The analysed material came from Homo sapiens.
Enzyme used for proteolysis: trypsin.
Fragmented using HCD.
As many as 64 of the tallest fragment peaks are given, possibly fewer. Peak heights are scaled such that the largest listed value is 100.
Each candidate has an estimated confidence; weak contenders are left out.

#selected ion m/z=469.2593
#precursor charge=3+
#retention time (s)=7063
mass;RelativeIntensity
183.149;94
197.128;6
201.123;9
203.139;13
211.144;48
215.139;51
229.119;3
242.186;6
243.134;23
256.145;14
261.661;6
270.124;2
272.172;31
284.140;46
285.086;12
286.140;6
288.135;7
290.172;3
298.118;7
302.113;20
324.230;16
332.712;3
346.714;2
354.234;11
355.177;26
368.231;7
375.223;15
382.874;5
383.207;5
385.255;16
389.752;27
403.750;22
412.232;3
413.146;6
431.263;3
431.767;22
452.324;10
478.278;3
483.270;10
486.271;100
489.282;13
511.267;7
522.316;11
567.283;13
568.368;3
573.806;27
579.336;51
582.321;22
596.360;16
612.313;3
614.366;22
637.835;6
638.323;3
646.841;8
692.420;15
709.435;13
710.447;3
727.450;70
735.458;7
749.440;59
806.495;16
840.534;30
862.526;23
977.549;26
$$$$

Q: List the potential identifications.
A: LQ(+0.98)WDLGLGHLPR
Confidence: high
Next best: none close

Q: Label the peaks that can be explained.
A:
mz,ion
215.139,a2
243.134,b2
261.661,y4++
272.172,y2
286.140,int(DLG)
290.172,y5++
346.714,y6++
368.231,y3-NH3
375.223,y7++
385.255,y3
431.767,y8++
489.282,y9++
522.316,y4
573.806,y10-NH3++
579.336,y5
582.321,y10++
637.835,y11-H2O++
638.323,y11-NH3++
646.841,y11++
692.420,y6
749.440,y7
862.526,y8
977.549,y9

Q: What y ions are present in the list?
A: y2, y3, y4, y5, y6, y7, y8, y9, y10 and y11.

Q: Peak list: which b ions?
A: b2.

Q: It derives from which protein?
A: RRP12-like protein (RRP12, Q5JTH9), residues 404 to 415.

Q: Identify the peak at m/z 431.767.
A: The ion y8++ gives the peak at m/z 431.767; it corresponds to the last 8 residues (LGLGHLPR), charge 2+.